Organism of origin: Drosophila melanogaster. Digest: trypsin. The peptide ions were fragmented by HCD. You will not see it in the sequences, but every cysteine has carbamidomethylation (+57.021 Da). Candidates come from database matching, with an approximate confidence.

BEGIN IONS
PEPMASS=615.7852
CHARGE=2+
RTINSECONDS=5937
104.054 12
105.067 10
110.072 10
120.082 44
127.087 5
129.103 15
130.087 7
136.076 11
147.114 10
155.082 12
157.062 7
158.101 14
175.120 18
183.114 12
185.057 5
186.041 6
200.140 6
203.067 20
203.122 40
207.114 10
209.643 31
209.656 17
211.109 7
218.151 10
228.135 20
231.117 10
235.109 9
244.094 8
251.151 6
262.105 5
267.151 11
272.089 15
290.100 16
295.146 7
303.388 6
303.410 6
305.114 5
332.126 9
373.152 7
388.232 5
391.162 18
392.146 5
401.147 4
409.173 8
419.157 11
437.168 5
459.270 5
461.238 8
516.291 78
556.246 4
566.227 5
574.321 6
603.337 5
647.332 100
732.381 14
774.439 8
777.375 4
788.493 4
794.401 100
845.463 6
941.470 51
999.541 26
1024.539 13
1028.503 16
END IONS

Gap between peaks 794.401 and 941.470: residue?
Taking the difference yields 147.069, in agreement with phenylalanine (F), residue mass 147.068.

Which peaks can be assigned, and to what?
M immonium 104.05 | F immonium 120.08 | y(1) 175.12 | b(2)-H2O 185.06 | b(2)-NH3 186.04 | b(2) 203.07 | int. SF-CO 207.11 | int. SF 235.11 | a(3) 262.11 | int. FF-CO 267.15 | b(3)-H2O 272.09 | b(3) 290.10 | int. FF 295.15 | y(3) 388.23 | a(4) 409.17 | b(4)-H2O 419.16 | b(4) 437.17 | y(4) 459.27 | y(5) 516.29 | b(5)-H2O 566.23 | y(6) 647.33 | y(7)-NH3 777.38 | y(7) 794.40 | y(8) 941.47 | y(9) 1028.50

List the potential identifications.
1. SN[Deamidated]SFFMGANVR: high

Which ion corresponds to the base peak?
m/z 647.332 is identified as y(6), representing the last 6 residues (MGANVR), charge 1+.

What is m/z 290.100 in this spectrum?
m/z 290.100 is due to b(3), that is, the first 3 residues (SNS), charge 1+.

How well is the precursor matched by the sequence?
Theoretical m/z = 615.7822, thus error = +4.8 ppm.